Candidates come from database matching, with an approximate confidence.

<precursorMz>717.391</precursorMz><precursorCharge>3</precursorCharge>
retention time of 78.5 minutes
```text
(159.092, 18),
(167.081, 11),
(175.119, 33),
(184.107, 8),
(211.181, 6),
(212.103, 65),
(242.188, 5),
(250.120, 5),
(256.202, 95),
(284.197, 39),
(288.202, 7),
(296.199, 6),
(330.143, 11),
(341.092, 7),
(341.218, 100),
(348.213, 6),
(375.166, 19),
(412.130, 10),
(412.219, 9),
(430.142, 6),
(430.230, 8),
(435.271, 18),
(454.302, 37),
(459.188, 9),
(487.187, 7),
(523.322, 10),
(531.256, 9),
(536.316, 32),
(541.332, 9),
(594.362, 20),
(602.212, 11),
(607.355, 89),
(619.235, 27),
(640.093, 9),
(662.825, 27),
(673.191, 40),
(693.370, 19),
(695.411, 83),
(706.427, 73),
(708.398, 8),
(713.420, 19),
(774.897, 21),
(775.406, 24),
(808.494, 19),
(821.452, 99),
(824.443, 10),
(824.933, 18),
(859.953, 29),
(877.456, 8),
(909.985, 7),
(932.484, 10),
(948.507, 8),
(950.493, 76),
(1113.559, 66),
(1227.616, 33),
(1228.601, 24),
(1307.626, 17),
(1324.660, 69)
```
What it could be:
#1 (cam)-LIGLSATLPNYEDVATFLR	fair, 70%
#2 something unlisted	speculative, 30%
Marked peaks:
```text
(159.092, 18) (unassigned),
(167.081, 11) (unassigned),
(175.119, 33) (y1),
(184.107, 8) (internal-PN-28),
(211.181, 6) (unassigned),
(212.103, 65) (internal-PN),
(242.188, 5) (unassigned),
(250.120, 5) (unassigned),
(256.202, 95) (a2),
(284.197, 39) (b2),
(288.202, 7) (y2),
(296.199, 6) (unassigned),
(330.143, 11) (unassigned),
(341.092, 7) (unassigned),
(341.218, 100) (b3),
(348.213, 6) (unassigned),
(375.166, 19) (internal-PNY),
(412.130, 10) (unassigned),
(412.219, 9) (unassigned),
(430.142, 6) (unassigned),
(430.230, 8) (unassigned),
(435.271, 18) (y3),
(454.302, 37) (b4),
(459.188, 9) (unassigned),
(487.187, 7) (unassigned),
(523.322, 10) (b5-18),
(531.256, 9) (unassigned),
(536.316, 32) (y4),
(541.332, 9) (b5),
(594.362, 20) (b6-18),
(602.212, 11) (unassigned),
(607.355, 89) (y5),
(619.235, 27) (internal-PNYED),
(640.093, 9) (unassigned),
(662.825, 27) (y11(2+)),
(673.191, 40) (unassigned),
(693.370, 19) (unassigned),
(695.411, 83) (b7-18),
(706.427, 73) (y6),
(708.398, 8) (unassigned),
(713.420, 19) (b7),
(774.897, 21) (unassigned),
(775.406, 24) (unassigned),
(808.494, 19) (b8-18),
(821.452, 99) (y7),
(824.443, 10) (unassigned),
(824.933, 18) (unassigned),
(859.953, 29) (unassigned),
(877.456, 8) (unassigned),
(909.985, 7) (unassigned),
(932.484, 10) (y8-18),
(948.507, 8) (unassigned),
(950.493, 76) (y8),
(1113.559, 66) (y9),
(1227.616, 33) (unassigned),
(1228.601, 24) (unassigned),
(1307.626, 17) (y11-17),
(1324.660, 69) (y11)
```

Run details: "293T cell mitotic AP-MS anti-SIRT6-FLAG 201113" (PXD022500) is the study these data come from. Species of origin: Homo sapiens. Digest: trypsin. Fragmentation was carried out by HCD, with Q Exactive HF as the instrument.